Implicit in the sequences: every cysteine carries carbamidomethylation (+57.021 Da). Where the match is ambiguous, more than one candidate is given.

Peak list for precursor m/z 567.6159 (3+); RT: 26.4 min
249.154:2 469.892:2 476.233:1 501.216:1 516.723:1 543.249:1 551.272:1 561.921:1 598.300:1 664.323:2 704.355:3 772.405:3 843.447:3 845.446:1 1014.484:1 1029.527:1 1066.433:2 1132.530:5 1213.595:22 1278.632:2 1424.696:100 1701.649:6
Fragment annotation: 1424.696 [y_13], 1213.595 [y_11], 704.355 [b_13++], 843.447 [y_8], 772.405 [y_7], 664.323 [y_12++], 249.154 [a_2], 1029.527 [y_9], 598.300 [y_11-H2O++]
Suggested sequence: YIPNPSWANHGAVFK - confident
Elemental formula: C81H113N21O20
Intensity explained: 83%
Bond coverage: 7 of 14
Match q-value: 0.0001
Protein: Aspartate aminotransferase (PDIGIT_LOCUS1041, A0A9W4U2J4)
Protein positions: 153-167
Specificity: one end was not made by the enzyme
Residues whose order the peaks leave open: Y1-I2, P5-S6, N9-V13, F14-K15

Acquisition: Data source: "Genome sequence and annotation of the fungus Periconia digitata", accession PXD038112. Taxonomy: Periconia digitata. Recorded for this sample: strain: Y3 (CNCM I-4278); material: mycelium. Proteolytic enzyme: trypsin. These spectra were measured on timsTOF Pro.